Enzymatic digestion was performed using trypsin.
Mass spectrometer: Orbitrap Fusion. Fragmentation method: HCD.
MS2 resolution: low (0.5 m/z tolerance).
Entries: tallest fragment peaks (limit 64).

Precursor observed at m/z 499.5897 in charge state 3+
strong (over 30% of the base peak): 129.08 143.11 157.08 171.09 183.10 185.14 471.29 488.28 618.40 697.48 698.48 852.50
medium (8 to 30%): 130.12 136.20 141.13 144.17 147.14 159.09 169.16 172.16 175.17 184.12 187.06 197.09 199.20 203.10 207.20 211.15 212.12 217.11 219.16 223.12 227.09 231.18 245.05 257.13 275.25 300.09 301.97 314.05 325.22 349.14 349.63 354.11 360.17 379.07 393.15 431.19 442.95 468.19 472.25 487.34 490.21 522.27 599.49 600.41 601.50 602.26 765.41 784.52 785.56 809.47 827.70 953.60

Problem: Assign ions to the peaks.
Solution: y1 +K 147.14 | y2 +K 275.25 | y4 +PV 471.29 | y5 +F 618.40 | y6 +F 765.41 | y7 +S 852.50 | y8 +T 953.60 | y10^2 +DE 599.49 | b2 +IA 185.14 | b3 +D 300.09 | y1-18 129.08 | y5-18 600.41 | b8-18^2 431.19 | a2 157.08 | y4 13C 472.25

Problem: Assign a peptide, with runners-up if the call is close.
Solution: IADDETSFFPVKK
Confidence: 99%
Alternative assignments: none close

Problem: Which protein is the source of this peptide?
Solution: MIR domain-containing protein (AB1Y20_000761, A0AB34K5R9), residues 2533 to 2545.

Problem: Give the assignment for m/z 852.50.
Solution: It is y7 at m/z 852.50: the last 7 residues (SFFPVKK), charge 1+.

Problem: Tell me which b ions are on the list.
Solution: b2 and b3.

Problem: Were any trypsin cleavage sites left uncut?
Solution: Yes, 1; the enzyme did not cut after K12.